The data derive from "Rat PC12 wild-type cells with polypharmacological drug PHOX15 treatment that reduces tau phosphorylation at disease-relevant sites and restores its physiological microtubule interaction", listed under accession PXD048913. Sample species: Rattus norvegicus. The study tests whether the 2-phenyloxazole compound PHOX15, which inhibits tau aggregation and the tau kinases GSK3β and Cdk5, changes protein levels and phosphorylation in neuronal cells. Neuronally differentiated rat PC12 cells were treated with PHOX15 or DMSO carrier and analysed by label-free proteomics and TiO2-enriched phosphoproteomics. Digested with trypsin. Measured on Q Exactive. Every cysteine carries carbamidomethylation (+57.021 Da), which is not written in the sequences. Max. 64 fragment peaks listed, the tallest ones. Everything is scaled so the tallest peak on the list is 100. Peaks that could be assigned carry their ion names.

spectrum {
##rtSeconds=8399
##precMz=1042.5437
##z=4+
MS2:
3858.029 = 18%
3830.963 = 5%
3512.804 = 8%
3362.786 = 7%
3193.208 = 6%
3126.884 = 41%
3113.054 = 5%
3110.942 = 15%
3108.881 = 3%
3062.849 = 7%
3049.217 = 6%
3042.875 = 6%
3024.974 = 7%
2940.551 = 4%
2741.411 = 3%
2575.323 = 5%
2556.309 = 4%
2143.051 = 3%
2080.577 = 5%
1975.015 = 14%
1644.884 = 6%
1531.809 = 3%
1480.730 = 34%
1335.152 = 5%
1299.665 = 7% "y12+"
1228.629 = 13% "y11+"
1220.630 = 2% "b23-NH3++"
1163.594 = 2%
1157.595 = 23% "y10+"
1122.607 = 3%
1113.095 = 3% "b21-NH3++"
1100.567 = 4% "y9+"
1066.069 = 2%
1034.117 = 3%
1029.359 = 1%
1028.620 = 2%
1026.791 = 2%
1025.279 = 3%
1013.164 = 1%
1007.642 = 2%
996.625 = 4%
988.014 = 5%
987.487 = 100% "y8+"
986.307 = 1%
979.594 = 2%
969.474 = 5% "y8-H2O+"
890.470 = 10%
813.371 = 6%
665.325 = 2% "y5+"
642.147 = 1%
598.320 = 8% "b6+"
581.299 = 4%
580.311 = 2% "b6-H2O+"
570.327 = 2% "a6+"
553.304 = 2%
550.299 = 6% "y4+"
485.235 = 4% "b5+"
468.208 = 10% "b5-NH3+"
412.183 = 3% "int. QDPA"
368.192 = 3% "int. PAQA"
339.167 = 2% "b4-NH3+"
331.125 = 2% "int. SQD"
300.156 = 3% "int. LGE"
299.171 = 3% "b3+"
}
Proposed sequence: QGLGELPGTVESLQEQVHLLLSQDPAQAAGLPPQDFLDR
Est. probability: 90%
Mods: none; Theoretical neutral mass: 4166.1284 Da; Precursor error: +4.1 ppm; Source protein: Cytoskeleton-associated protein 4 (Ckap4, D3ZH41); Organism: Rattus norvegicus